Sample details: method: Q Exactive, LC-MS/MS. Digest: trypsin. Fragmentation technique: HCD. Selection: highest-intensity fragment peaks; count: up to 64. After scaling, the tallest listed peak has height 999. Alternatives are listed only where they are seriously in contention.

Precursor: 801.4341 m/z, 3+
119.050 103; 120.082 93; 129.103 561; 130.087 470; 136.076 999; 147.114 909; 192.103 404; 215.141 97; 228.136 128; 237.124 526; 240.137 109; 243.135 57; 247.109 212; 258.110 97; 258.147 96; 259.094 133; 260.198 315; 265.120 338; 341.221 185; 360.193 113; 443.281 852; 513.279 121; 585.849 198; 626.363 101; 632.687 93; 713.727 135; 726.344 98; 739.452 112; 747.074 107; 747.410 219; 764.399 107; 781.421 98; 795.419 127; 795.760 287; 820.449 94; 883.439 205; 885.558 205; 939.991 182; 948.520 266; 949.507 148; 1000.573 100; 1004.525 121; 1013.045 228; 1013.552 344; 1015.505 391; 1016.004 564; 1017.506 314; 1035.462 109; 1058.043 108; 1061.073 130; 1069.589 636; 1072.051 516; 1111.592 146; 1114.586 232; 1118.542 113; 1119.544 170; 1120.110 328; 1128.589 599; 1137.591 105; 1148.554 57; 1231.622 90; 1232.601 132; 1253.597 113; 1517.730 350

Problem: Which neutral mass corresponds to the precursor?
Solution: The m/z less the proton mass (1.00728), all multiplied by 3, is 2401.280 Da.

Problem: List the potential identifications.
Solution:
1. YTLETRPNQEGIDVRQELLK 99%

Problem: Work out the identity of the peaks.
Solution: 136.076 -> imm Y, 147.114 -> y1, 443.281 -> y7^2+, 1069.589 -> y18^2+, 1128.589 -> b19^2+, 1016.004 -> b17^2+ isotope, 129.103 -> y1-H2O, 237.124 -> a2, 1072.051 -> b18^2+, 130.087 -> y1-NH3, 1015.505 -> b17^2+, 1517.730 -> b13, 1013.552 -> y17^2+ isotope, 265.120 -> b2, 1120.110 -> y19^2+, 260.198 -> y2, 795.760 -> parent-NH3^3+, 948.520 -> y16^2+, 1013.045 -> y17^2+, 747.410 -> y19^3+ isotope, 247.109 -> b2-H2O, 885.558 -> y7, 585.849 -> y10^2+, 1111.592 -> y19-NH3^2+, 1232.601 -> b10, 1061.073 -> y18-NH3^2+, 513.279 -> internal VRQE, 1004.525 -> y17-NH3^2+, 360.193 -> b3-H2O, 764.399 -> b6, 747.074 -> y19^3+, 258.110 -> internal QE, 215.141 -> internal TL, 243.135 -> internal LE